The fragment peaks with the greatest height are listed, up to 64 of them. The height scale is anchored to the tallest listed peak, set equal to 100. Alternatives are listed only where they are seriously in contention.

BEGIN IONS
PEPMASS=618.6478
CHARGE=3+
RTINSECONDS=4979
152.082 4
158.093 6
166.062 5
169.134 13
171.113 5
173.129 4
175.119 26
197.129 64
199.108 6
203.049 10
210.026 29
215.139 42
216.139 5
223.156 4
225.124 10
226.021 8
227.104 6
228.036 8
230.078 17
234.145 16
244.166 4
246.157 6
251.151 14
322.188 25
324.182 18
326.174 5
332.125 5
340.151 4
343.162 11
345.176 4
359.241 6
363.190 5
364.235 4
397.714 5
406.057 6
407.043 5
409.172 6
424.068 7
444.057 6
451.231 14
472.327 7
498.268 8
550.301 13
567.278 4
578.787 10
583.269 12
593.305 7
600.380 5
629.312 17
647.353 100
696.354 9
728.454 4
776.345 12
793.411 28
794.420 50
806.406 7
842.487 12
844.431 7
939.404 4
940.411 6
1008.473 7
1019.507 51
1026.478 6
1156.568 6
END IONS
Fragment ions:
a2	215.139
b2-H2O	225.124
y2	234.145
b3-H2O	340.151
int(IDN)	343.162
y3-H2O	345.176
y3	363.190
int(LLH)	364.235
b5-H2O	567.278
y10++	578.787
y5	583.269
y6	696.354
y7	793.411
y14++	806.406
y9	1019.507
y10	1156.568
Best match: EIDNLLHPEPLGYESK
Confidence: confident
Formula: C83H128N20O28
Calculated monoisotopic mass: 1852.9207 Da
Backbone bonds with an ion: 8 of 15
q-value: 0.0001
Precursor neutral mass: 1852.922 Da
Residues the ladder does not order: E1-I2, D3-L6, P8-E9, G12-Y13, S15-K16

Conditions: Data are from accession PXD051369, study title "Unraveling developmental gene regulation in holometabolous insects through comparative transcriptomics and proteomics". Sample: Bombyx mori. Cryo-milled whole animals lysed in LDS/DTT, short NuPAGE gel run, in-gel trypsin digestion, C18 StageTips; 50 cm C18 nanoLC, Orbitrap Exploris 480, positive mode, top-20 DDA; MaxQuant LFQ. Sample details: material: whole animal; time: pupa, day 3 post-pupation; stage: pupa. Enzyme: trypsin. Instrument: Orbitrap Exploris 480 (fragmentation by HCD).